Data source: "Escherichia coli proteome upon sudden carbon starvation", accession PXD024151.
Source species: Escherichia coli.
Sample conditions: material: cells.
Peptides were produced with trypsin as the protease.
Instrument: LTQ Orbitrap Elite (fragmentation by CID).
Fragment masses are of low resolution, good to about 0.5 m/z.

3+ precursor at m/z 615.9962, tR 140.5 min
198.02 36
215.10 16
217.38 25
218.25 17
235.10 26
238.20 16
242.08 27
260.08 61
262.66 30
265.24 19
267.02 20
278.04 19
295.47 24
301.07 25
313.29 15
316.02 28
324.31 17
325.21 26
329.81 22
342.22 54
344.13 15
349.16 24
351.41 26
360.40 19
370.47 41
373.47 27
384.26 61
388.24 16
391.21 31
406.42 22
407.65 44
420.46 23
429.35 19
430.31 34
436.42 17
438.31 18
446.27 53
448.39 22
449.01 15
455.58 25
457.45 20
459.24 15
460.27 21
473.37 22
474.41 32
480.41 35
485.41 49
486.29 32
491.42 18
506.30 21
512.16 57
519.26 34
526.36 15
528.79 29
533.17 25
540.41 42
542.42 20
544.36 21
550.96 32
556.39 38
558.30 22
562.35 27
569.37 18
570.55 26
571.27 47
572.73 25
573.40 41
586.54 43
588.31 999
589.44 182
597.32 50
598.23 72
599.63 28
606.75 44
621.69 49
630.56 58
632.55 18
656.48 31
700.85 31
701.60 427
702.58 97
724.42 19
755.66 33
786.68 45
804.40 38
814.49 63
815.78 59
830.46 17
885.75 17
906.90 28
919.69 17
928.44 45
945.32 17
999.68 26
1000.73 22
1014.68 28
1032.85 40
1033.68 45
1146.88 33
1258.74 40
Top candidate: MKADNPFDLLLPAAMAK
Certainty: almost certain
Modifications: none
Formula: C83H136N20O23S2
Monoisotopic mass: 1844.9529 Da
Error: +7.5 ppm
Intensity explained: 44%
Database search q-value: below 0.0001
Protein's organism: Escherichia coli
Observed mass: 1844.967 Da
What each peak is:
- b(2), 260.08
- y(3), 349.16
- b(4), 446.27
- y(6), 588.31
- y(6) M+1, 589.44
- y(13)²⁺, 700.85
- y(7), 701.60
- y(7) M+1, 702.58
- b(7), 804.40
- y(8), 814.49
- b(11), 1258.74